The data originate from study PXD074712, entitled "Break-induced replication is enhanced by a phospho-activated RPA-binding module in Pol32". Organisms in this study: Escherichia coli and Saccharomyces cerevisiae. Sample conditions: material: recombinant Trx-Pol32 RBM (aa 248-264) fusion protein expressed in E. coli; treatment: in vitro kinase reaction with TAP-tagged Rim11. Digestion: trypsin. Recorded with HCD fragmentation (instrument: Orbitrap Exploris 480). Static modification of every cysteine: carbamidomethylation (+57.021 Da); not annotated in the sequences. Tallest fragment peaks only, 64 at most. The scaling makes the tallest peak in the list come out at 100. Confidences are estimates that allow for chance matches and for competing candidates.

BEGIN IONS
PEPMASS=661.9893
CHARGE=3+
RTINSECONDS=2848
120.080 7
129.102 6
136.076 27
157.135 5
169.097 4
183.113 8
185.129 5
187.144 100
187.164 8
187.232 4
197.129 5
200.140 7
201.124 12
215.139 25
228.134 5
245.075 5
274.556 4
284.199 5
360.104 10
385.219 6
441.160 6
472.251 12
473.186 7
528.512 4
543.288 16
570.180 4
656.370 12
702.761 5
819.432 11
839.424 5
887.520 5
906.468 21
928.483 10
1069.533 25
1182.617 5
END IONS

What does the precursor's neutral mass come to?
It comes to 1982.946 Da, via (m/z − 1.00728) × 3.

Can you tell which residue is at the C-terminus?
Residue: lysine (K).

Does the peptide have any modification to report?
No modification to report.

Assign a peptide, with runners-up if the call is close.
TIEVDDELYSYIASHTK (0.99)

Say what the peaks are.
a(2) (187.14), Y immonium (136.08), y(9) (1069.53), b(2) (215.14), y(8) (906.47), y(5) (543.29), y(4) (472.25), y(6) (656.37), y(7) (819.43), internal DDE (360.10), internal DDEL (473.19), y(3) (385.22), y(1)-H2O (129.10), y(10) (1182.62), internal DE (245.08), b(2)-H2O (197.13), internal IA (185.13), internal IA-CO (157.14)

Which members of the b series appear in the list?
b2.

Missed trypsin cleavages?
Missed sites: 0.

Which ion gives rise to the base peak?
At m/z 187.144: a(2), corresponding to the first 2 residues (TI), charge 1+, minus CO.

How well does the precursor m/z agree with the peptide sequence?
The computed m/z is 661.9897; the error is therefore -0.6 ppm.